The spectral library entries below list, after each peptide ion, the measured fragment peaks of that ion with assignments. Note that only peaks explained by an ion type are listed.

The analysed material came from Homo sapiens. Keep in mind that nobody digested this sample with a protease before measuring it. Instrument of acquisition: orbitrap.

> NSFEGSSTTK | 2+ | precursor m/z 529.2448
74.0603 Th, 5 "imm T"
84.0451 Th, 3 "imm E-H2O"
84.0815 Th, 8 "imm K-NH3"
87.0562 Th, 28 "a1"
102.0553 Th, 3 "imm E"
120.0812 Th, 68 "imm F"
129.1028 Th, 19 "y1-H2O"
130.0868 Th, 5 "y1-NH3"
147.1130 Th, 13 "y1"
174.0876 Th, 58 "a2"
184.0724 Th, 8 "b2-H2O"
202.0824 Th, 47 "b2"
207.1133 Th, 26 "int. SF-CO"
217.0972 Th, 3 "int. SF-H2O"
235.1092 Th, 7 "int. SF"
248.1603 Th, 13 "y2"
249.1229 Th, 7 "int. FE-CO"
277.1184 Th, 8 "int. FE"
331.1412 Th, 14 "b3-H2O"
332.1226 Th, 9 "b3-NH3"
349.1503 Th, 19 "b3"
349.2072 Th, 10 "y3"
436.2396 Th, 9 "y4"
520.2432 Th, 5 "prec-H2O 2+"
523.2692 Th, 9 "y5"
580.2957 Th, 100 "y6"
691.3260 Th, 34 "y7-H2O"
709.3362 Th, 98 "y7"
838.3881 Th, 3 "y8-H2O"
856.4031 Th, 72 "y8"
943.4368 Th, 8 "y9"
Estimated confidence: 0.99

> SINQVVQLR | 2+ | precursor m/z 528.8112
84.0454 Th, 4 "imm Q-NH3"
86.0971 Th, 44 "imm L/I"
101.0715 Th, 3 "imm Q"
173.1288 Th, 100 "a2"
175.1195 Th, 17 "y1"
201.1237 Th, 30 "b2"
243.1093 Th, 23 "int. NQ"
288.2041 Th, 7 "y2"
315.1677 Th, 6 "b3"
342.1775 Th, 6 "int. NQV"
399.2349 Th, 4 "y3-NH3"
416.2616 Th, 18 "y3"
443.2255 Th, 6 "b4"
515.3304 Th, 68 "y4"
614.3999 Th, 59 "y5"
725.4303 Th, 3 "y6-NH3"
742.4587 Th, 23 "y6"
839.4712 Th, 16 "y7-NH3"
856.5032 Th, 71 "y7"
Estimated confidence: 0.99

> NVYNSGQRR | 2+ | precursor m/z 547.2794
175.1191 Th, 2 "y1"
186.1241 Th, 8 "a2"
214.1188 Th, 4 "b2"
538.2750 Th, 1 "prec-H2O 2+"
586.3066 Th, 1 "y5-NH3"
700.3490 Th, 3 "y6-NH3"
717.3746 Th, 1 "y6"
863.4137 Th, 7 "y7-NH3"
880.4379 Th, 4 "y7"
979.5105 Th, 1 "y8"
1093.5519 Th, 100 "prec"
Estimated confidence: 0.99

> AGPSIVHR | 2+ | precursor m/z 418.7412
70.0660 Th, 66 "imm P"
101.0716 Th, 4 "a2"
110.0720 Th, 6 "imm H"
112.0874 Th, 3 "imm R-NH3"
127.0869 Th, 7 "int. GP-CO"
129.0663 Th, 8 "b2"
155.0818 Th, 6 "int. GP"
157.0973 Th, 8 "int. PS-CO"
167.0822 Th, 4 "int. PS-H2O"
173.1288 Th, 2 "int. SI-CO"
175.1197 Th, 20 "y1"
183.1135 Th, 2 "int. SI-H2O"
185.0924 Th, 14 "int. PS"
201.1230 Th, 3 "int. SI"
224.1033 Th, 3 "int. GPS-H2O"
242.1143 Th, 4 "int. GPS"
295.1421 Th, 5 "b4-H2O"
297.1807 Th, 6 "y5-H2O 2+"
306.1856 Th, 3 "y5 2+"
312.1790 Th, 12 "y2"
408.2254 Th, 2 "b5-H2O"
411.2474 Th, 36 "y3"
426.2405 Th, 3 "b5"
507.3030 Th, 2 "y4-NH3"
524.3320 Th, 28 "y4"
593.3527 Th, 2 "y5-H2O"
611.3633 Th, 52 "y5"
690.4062 Th, 5 "y6-H2O"
708.4163 Th, 100 "y6"
747.4319 Th, 9 "y7-H2O"
765.4398 Th, 38 "y7"
Estimated confidence: 0.99